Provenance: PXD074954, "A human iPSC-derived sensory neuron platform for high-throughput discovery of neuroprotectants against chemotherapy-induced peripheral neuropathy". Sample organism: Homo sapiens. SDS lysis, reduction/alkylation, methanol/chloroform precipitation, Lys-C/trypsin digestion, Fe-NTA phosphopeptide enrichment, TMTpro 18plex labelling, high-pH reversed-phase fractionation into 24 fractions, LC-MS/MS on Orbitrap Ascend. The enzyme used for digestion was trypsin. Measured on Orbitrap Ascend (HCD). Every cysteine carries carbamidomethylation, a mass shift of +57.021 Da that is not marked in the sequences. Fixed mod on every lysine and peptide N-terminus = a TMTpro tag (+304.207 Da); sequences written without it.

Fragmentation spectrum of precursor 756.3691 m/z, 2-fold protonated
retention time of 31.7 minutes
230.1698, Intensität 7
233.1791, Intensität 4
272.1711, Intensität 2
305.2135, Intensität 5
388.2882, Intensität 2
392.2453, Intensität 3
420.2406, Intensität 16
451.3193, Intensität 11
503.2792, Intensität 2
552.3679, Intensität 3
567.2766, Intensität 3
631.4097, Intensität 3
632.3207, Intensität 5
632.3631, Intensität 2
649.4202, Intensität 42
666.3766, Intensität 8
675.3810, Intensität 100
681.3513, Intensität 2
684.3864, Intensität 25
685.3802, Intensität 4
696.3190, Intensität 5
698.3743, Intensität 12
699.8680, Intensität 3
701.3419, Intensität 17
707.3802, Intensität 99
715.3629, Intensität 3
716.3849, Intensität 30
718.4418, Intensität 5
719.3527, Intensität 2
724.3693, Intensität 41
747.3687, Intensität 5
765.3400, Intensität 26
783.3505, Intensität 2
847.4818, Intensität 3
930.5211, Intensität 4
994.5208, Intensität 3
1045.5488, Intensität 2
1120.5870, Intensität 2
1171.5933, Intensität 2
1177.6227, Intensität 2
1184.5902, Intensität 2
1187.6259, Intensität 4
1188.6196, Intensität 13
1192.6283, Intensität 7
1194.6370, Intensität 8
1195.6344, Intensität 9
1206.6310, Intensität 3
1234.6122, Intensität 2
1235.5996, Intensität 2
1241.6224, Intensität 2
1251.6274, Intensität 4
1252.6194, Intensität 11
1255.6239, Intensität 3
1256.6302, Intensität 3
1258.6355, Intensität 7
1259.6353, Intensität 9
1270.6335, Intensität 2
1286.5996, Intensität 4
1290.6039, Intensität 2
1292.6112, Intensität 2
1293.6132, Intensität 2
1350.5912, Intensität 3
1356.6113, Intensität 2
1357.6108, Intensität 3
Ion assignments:
305.2135  cleaved tag
392.2453  a1
420.2406  b1
451.3193  y1
503.2792  b2-CH4SO
552.3679  y2
567.2766  b2
631.4097  y3-H2O
632.3207  b3-CH4SO
649.4202  y3
696.3190  b3
707.3802  precursor-H3PO4++
718.4418  y4-H3PO4
724.3693  precursor-CH4SO++
747.3687  precursor-H2O++
765.3400  b4-H3PO4
847.4818  y5-H3PO4
994.5208  y6-H3PO4
Leading candidate: DM[+15.9949]ES[+79.9663]PTK [secure, 99%]
Calculated mass: 1510.7236 Da
Mass error: +0.1 ppm
Bonds covered: 6 of 6
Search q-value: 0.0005
Protein match: Microtubule-associated protein 4 (MAP4, P27816)
Species: Homo sapiens
Precursor neutral mass: 1510.724 Da